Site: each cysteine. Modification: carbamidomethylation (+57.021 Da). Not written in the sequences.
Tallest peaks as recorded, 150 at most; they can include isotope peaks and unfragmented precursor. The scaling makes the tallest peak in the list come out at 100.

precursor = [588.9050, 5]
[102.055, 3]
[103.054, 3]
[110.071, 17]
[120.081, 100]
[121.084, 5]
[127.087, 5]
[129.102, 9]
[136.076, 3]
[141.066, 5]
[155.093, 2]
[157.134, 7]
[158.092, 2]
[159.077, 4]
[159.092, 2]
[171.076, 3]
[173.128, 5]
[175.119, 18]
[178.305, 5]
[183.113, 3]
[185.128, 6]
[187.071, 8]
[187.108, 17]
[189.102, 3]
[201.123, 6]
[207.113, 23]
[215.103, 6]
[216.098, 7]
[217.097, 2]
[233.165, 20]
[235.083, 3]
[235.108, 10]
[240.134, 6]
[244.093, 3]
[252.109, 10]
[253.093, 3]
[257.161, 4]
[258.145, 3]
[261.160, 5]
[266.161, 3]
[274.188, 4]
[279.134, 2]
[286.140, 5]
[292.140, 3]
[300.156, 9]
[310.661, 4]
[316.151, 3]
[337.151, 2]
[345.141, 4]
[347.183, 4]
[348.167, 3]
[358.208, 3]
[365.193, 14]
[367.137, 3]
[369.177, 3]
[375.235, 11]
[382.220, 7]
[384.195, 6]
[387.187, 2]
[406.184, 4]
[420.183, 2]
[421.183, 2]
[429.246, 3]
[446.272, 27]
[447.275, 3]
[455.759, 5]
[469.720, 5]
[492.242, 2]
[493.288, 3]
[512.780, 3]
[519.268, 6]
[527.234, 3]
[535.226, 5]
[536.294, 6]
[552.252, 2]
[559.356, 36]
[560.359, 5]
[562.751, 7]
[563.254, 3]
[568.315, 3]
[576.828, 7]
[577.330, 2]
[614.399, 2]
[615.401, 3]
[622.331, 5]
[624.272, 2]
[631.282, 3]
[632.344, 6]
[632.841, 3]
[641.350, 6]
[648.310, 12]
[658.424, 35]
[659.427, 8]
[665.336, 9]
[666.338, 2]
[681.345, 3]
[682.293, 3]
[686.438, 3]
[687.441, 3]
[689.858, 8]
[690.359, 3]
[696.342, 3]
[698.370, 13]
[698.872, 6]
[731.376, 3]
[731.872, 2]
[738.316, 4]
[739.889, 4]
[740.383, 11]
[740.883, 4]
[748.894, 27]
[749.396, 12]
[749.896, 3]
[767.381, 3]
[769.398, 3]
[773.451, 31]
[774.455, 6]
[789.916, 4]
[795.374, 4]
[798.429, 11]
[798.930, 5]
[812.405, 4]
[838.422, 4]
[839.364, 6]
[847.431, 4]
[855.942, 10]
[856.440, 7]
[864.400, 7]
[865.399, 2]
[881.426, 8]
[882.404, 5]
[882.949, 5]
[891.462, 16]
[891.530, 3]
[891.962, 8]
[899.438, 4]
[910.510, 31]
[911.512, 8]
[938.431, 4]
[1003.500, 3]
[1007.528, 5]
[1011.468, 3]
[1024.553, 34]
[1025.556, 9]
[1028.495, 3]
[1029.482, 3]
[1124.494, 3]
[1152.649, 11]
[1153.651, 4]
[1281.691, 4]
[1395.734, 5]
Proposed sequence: LNHK[+43.0058]EFSFIADVTNEKNHDVLATVR (90%)
Monoisotopic mass: 2939.4890 Da | From protein: Tyrosinase copper-binding domain-containing protein (O3P69_015327, A0AAW0T6A2) | Location: 478-502 | Organism: Scylla paramamosain | Order taken from the database: L1-H3, F8-I9
What each peak is: 102.055 Imm-E | 110.071 Imm-H | 120.081 Imm-F | 121.084 Imm-F M+1 | 157.134 int IA-CO | 158.092 y1-NH3 | 159.077 int AD-CO | 173.128 int VT-CO | 175.119 y1 | 183.113 int VT-H2O | 185.128 int IA | 187.071 int AD | 187.108 int DV-CO | 201.123 int VT | 207.113 int FS-CO | 215.103 int DV | 216.098 int TN | 217.097 int FS-H2O | 233.165 int FI-CO | 235.108 int FS | 240.134 int EK-H2O | 244.093 int NE | 252.109 int NH | 253.093 int HD | 257.161 y2-NH3 | 258.145 int EK | 261.160 int FI | 274.188 y2 | 286.140 int ADV | 300.156 int IAD | 316.151 int DVT | 345.141 int TNE | 347.183 b3-H2O | 348.167 b3-NH3 | 358.208 y3-NH3 | 365.193 b3 | 367.137 int NHD | 375.235 y3 | 387.187 int ADVT | 429.246 y4-NH3 | 446.272 y4 | 447.275 y4 M+1 | 455.759 y8 2+ | 512.780 y9 2+ | 519.268 b4-NH3 | 536.294 b4 | 552.252 int NHK[+43.0058]E | 559.356 y5 | 560.359 y5 M+1 | 568.315 y10-NH3 2+ | 576.828 y10 2+ | 577.330 y10 2+ M+1 | 641.350 y11 2+ | 648.310 b5-NH3 | 658.424 y6 | 659.427 y6 M+1 | 665.336 b5 | 666.338 b5 M+1 | 689.858 y12-NH3 2+ | 690.359 y12-NH3 2+ M+1 | 698.370 y12 2+ | 698.872 y12 2+ M+1 | 739.889 y13-H2O 2+ | 740.383 y13-NH3 2+ | 740.883 y13-NH3 2+ M+1 | 748.894 y13 2+ | 749.396 y13 2+ M+1 | 749.896 y13 2+ M+2 | 773.451 y7 | 774.455 y7 M+1 | 789.916 y14-NH3 2+ | 795.374 b6-NH3 | 798.429 y14 2+ | 798.930 y14 2+ M+1 | 812.405 b6 | 847.431 y15-NH3 2+ | 855.942 y15 2+ | 856.440 y15 2+ M+1 | 881.426 b7-H2O | 882.404 b7-NH3 | 882.949 y16-NH3 2+ | 891.462 y16 2+ | 891.962 y16 2+ M+1 | 899.438 b7 | 910.510 y8 | 911.512 y8 M+1 | 1007.528 y9-NH3 | 1024.553 y9 | 1025.556 y9 M+1 | 1028.495 b8-H2O | 1029.482 b8-NH3 | 1152.649 y10 | 1153.651 y10 M+1 | 1281.691 y11 | 1395.734 y12

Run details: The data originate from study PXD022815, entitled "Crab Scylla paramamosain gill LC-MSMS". Sample organism: Scylla paramamosain. The proteins underwent trypsin digestion. The instrument in this experiment was Orbitrap Fusion Lumos; ions were fragmented by HCD.